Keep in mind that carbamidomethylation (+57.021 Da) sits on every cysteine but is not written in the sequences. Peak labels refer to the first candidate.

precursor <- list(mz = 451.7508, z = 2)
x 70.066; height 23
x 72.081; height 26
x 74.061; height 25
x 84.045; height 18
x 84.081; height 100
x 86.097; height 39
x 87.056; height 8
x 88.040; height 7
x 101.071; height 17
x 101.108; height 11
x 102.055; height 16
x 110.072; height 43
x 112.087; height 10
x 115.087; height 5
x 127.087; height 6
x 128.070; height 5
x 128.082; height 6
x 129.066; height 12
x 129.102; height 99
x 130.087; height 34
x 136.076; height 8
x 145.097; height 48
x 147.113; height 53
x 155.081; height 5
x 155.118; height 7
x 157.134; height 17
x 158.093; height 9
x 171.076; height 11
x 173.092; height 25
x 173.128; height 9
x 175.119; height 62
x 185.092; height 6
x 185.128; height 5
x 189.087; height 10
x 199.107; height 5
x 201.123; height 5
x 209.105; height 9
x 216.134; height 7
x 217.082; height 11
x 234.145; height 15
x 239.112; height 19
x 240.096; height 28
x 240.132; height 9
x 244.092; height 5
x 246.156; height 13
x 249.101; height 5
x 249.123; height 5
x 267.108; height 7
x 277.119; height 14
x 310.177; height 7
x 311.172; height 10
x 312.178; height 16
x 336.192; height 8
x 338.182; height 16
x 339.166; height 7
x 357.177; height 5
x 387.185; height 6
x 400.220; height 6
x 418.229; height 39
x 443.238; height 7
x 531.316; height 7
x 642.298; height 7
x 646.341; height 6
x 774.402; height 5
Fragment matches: 147.113 (y1 +K), 234.145 (y2 +S), 418.229 (y4 +PS), 531.316 (y5 +I), 646.341 (y6 +D), 774.402 (y7 +Q), 129.102 (y1-H2O), 130.087 (y1-NH3), 216.134 (y2-H2O), 400.220 (y4-H2O), 240.132 (b2-NH3), 101.108 (a1), 443.238 (p-NH3²⁺), 357.177 (int(QDI)), 70.066 (immonium P), 84.045 (immonium Q-NH3), 84.081 (immonium K-NH3), 86.097 (immonium L/I), 88.040 (immonium D), 101.071 (immonium Q)
Candidate sequences: {"KQDIPSSK": "confident, 99%"}
Modified residues: none | Elemental formula: C38H67N11O14 | Mass error: +0.2 ppm | Matched intensity: 46% | Organism: Caenorhabditis elegans | Precursor neutral mass: 901.487 Da | Stretches of unproven order: P5-S6

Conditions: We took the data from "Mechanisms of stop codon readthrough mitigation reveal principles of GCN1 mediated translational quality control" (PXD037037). Organisms in this study: Caenorhabditis elegans and Homo sapiens. The peptides come from proteins digested with trypsin. For these measurements the instrument was Q Exactive HF and fragmentation was done by HCD.